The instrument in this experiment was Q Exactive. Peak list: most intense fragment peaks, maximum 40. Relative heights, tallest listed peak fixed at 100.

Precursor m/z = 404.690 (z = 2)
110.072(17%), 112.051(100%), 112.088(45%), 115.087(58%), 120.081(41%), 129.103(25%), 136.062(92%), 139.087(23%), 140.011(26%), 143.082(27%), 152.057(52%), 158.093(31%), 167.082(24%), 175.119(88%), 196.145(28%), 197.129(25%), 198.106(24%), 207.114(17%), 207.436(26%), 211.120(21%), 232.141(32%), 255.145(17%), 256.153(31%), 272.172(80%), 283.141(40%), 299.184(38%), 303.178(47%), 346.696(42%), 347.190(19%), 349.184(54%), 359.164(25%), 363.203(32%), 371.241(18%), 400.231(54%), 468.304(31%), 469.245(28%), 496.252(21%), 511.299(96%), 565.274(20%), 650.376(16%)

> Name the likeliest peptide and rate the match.
1) QLS(+79.97)PAGR (0.99)

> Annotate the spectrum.
ion	m/z
y1	175.119
y4	400.231
y3	303.178
immonium R-17	112.088
y2	232.141
y1-17	158.093
y5-98	469.245

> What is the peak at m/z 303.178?
The peak at m/z 303.178 belongs to y3, i.e. the last 3 residues (AGR), charge 1+.